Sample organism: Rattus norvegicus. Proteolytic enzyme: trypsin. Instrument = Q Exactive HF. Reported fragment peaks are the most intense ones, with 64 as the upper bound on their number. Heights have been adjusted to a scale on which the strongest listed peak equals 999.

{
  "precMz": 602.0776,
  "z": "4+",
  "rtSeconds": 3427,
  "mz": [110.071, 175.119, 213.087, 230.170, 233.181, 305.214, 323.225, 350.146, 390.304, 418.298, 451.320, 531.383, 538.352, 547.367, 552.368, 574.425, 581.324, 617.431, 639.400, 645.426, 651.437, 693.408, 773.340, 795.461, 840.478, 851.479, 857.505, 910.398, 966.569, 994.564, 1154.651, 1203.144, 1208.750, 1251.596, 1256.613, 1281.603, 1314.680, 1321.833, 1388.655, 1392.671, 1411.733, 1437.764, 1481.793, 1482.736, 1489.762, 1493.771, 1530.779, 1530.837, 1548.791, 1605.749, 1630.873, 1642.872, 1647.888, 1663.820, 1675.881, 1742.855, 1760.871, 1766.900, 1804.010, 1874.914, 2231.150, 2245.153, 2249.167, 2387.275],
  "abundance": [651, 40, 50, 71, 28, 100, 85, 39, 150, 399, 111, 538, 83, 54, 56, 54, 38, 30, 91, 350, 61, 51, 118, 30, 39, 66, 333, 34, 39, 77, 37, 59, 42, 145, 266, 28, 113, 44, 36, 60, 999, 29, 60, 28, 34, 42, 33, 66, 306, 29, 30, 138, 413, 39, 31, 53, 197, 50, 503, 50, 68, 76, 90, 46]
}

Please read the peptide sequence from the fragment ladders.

The precursor ion at m/z 602.0776 carries charge 4+, so its neutral mass is 2404.281 Da.

Series: y; read from: C-terminus; start: water plus a proton (19.018):
y1 451.320: +432.302 = K(+304.21)
y2 552.368: +101.048 = T
y3 639.400: +87.032 = S
y5 851.479: +212.079 = tentatively D + P, order unknown
y7 1154.651: +303.172 = tentatively F + R, order unknown
y8 1314.680: +160.029 = C(+57.02)
y9 1411.733: +97.053 = P
y10 1548.791: +137.058 = H
y11 1663.820: +115.029 = D
y12 1760.871: +97.051 = P
y13 1874.914: +114.043 = N
What is left from the last y ion to MH+: 530.37 = perhaps L/I + L/I, after taking off the terminal +304.21

We read the b series from the N-terminus, starting from a proton (1.007):
b1 418.298: +417.291 = L/I with the terminal +304.21
b2 531.383: +113.085 = L/I
b3 645.426: +114.043 = N
b5 857.505: +212.079 = tentatively D + P, order unknown
b6 994.564: +137.059 = H
b ion 1766.900: +772.336 = an open gap
How far from the last b ion to MH+ minus water? 620.38 = an open gap

Partial sequence: [+304.2071]-LLNPDHPC[+57.0215][gap 303.172][gap 212.079]STK[+304.2071]. L = Leu or Ile.

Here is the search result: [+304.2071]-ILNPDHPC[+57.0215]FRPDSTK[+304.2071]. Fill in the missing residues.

303.172 = FR (calculated 303.170)
212.079 = PD (calculated 212.080)
Its calculated mass is 2404.282 Da, and the precursor gives 2404.281.

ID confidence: very high
Peak annotations: 451.320 y1, 552.368 y2, 639.400 y3, 851.479 y5, 1154.651 y7, 1314.680 y8, 1411.733 y9, 1548.791 y10, 1663.820 y11, 1760.871 y12, 1874.914 y13, 418.298 b1, 531.383 b2, 645.426 b3, 857.505 b5, 994.564 b6, 1766.900 b12, 1530.779 y10-H2O, 1742.855 y12-H2O, 840.478 b5-NH3, 390.304 a1, 617.431 a3, 966.569 a6, 1203.144 p²⁺, 213.087 internal-PD, 350.146 internal-PDH, 773.340 internal-PC[+57.0215]FRPD, 110.071 imm. H, 305.214 tag ion